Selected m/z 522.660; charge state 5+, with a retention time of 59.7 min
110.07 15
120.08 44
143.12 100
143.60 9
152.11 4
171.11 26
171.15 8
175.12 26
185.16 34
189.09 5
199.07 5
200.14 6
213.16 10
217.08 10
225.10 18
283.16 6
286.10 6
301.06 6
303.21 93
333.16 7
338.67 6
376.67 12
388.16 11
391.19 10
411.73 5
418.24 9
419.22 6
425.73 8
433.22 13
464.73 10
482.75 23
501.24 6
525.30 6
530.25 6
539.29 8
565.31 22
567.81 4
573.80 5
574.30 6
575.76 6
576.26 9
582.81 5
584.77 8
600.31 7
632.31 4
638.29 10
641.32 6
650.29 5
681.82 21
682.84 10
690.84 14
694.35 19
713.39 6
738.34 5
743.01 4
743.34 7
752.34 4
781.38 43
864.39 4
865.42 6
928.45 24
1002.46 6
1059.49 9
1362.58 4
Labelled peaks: immonium H at 110.07, immonium F at 120.08, a(2) at 143.12, y(2)-NH3^2+ at 143.60, y(2)^2+ at 152.11, b(2) at 171.11, y(1) at 175.12, int. VL-CO at 185.16, int. SE-CO at 189.09, int. SE-H2O at 199.07, int. VL at 213.16, int. SE at 217.08, int. SH at 225.10, y(4)^2+ at 283.16, y(2) at 303.21, y(5)-H2O^2+ at 338.67, int. SHY at 388.16, y(6)^2+ at 391.19, y(3) at 418.24, y(7)^2+ at 464.73, int. LSHY at 501.24, y(8)^2+ at 530.25, y(4) at 565.31, b(10)^2+ at 567.81, y(14)^3+ at 576.26, y(5) at 694.35, y(12)^2+ at 738.34, y(18)^3+ at 743.01, y(18)^3+ isotope at 743.34, y(6) at 781.38, y(7) at 928.45, y(8) at 1059.49
Proposed sequence: AVVLSHYIHNLSSEMFSEFDKR
Estimated probability: 0.99
PTMs: none
Molecular formula: C117H177N31O35S
Calculated monoisotopic mass: 2608.2744 Da
Matched intensity: 71%
Bonds covered: 12 of 21
Taxon: Homo sapiens
Precursor neutral mass: 2608.264 Da
Stretches of unproven order: A1-V2, V3-L4, S5-I8, H9-N10, L11-E14

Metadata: Taxonomy: Homo sapiens. Protease used: trypsin. Fragmentation used: HCD.